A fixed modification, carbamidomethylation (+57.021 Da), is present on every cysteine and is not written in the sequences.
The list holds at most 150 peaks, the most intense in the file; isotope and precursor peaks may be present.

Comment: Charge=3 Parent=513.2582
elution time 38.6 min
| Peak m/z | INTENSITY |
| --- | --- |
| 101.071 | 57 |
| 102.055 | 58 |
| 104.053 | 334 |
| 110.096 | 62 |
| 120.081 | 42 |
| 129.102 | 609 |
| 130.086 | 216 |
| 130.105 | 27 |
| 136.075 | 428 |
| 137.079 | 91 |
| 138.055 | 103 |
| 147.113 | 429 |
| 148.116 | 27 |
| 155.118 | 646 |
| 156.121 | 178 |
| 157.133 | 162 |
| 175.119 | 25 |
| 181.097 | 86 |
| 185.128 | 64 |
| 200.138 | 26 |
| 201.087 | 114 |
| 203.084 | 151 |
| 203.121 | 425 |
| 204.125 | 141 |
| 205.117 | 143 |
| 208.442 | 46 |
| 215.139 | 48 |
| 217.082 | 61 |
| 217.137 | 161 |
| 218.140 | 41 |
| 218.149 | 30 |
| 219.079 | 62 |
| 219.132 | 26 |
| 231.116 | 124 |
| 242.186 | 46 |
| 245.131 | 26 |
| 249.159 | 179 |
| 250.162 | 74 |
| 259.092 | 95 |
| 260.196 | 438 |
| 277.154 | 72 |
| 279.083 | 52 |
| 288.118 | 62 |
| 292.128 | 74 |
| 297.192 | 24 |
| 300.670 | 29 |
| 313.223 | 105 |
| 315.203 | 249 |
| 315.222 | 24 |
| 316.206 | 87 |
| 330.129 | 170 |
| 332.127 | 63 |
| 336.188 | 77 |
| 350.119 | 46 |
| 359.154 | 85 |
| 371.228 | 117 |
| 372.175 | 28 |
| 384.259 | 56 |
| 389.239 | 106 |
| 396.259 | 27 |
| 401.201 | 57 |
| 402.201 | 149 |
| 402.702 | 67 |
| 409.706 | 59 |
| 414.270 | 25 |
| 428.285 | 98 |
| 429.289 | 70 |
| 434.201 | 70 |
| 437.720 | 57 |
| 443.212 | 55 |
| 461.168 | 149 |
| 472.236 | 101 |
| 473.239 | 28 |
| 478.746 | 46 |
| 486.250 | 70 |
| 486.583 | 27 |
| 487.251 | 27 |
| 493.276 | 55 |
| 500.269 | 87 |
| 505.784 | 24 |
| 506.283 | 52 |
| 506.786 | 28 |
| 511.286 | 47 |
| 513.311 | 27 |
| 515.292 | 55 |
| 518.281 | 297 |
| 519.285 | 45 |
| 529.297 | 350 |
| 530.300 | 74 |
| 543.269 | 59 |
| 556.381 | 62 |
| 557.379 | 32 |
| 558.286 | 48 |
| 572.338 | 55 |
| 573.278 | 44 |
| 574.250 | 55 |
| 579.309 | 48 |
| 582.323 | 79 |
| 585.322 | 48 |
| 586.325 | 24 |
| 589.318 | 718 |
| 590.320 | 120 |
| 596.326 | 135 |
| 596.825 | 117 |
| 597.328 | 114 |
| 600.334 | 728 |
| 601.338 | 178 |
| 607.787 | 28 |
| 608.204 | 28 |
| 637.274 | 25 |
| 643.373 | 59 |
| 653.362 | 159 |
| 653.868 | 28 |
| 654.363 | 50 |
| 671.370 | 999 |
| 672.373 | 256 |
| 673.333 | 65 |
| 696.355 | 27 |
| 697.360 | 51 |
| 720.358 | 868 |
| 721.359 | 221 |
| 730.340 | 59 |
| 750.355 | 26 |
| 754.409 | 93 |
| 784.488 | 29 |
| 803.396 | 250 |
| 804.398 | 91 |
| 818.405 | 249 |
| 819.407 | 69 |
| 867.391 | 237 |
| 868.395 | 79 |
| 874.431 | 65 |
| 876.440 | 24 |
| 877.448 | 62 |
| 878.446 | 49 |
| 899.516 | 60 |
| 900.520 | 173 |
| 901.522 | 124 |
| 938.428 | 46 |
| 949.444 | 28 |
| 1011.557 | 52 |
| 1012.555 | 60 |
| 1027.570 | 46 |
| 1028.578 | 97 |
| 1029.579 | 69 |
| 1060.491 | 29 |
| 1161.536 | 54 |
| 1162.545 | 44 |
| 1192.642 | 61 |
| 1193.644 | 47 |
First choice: KAITDAAM(+15.99)MAEELK (confidence 99%)
Modified residues: oxidation on M8
Formula: C64H112N16O23S2
Calculated monoisotopic mass: 1536.7528 Da
Explained intensity: 63%
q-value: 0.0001
Order taken from the database: K1-A2
Assignments: 102.055 = imm. E, 104.053 = imm. M, 129.102 = y1-H2O+, 130.086 = y1-NH3+, 130.105 = y1-H2O+ M+1, 147.113 = y1+, 148.116 = y1+ M+1, 157.133 = internal AI-CO, 185.128 = internal AI, 200.138 = b2+, 201.087 = internal AE, 203.084 = internal MA, 215.139 = internal IT, 217.082 = internal TD, 219.079 = internal AM(+15.99), 242.186 = y2-H2O+, 259.092 = internal EE, 260.196 = y2+, 279.083 = internal M(+15.99)M, 288.118 = internal TDA, 300.670 = b6++, 313.223 = b3+, 330.129 = internal AEE, 332.127 = internal MAE, 336.188 = b7++, 350.119 = internal AM(+15.99)M, 359.154 = internal TDAA, 371.228 = y3-H2O+, 372.175 = internal EEL, 389.239 = y3+, 396.259 = b4-H2O+, 401.201 = internal AITD, 402.201 = y7-CH4SO++, 402.702 = y7-CH4SO++ M+1, 409.706 = b8++, 414.270 = b4+, 434.201 = y7++, 443.212 = internal AEEL, 461.168 = internal MAEE, 500.269 = y4-H2O+, 511.286 = b5-H2O+, 518.281 = y4+, 519.285 = y4+ M+1, 529.297 = b5+, 530.300 = b5+ M+1, 572.338 = a6+, 582.323 = b6-H2O+, 589.318 = y5+, 590.320 = y5+ M+1, 600.334 = b6+, 601.338 = b6+ M+1, 643.373 = a7+, 653.362 = b7-H2O+, 654.363 = b7-H2O+ M+1, 671.370 = b7+, 672.373 = b7+ M+1, 720.358 = y6+, 721.359 = y6+ M+1, 754.409 = b8-CH4SO+, 803.396 = y7-CH4SO+, 804.398 = y7-CH4SO+ M+1, 818.405 = b8+, 819.407 = b8+ M+1, 867.391 = y7+, 868.395 = y7+ M+1, 874.431 = y8-CH4SO+, 938.428 = y8+, 949.444 = b9+, 1060.491 = y10-CH4SO+, 1161.536 = y11-CH4SO+, 1162.545 = y11-CH4SO+ M+1

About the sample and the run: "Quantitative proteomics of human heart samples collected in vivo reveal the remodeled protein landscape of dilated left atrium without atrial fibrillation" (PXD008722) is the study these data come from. Sample from Homo sapiens. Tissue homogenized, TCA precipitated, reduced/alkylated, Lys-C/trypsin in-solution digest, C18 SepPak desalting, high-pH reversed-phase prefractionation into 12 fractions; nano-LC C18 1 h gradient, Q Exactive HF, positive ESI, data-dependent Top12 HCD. Recorded for this sample: material: right atrium biopsy; clinical group: mitral valve regurgitation; fraction: 4. The digesting enzyme was trypsin. Fragmentation used: HCD.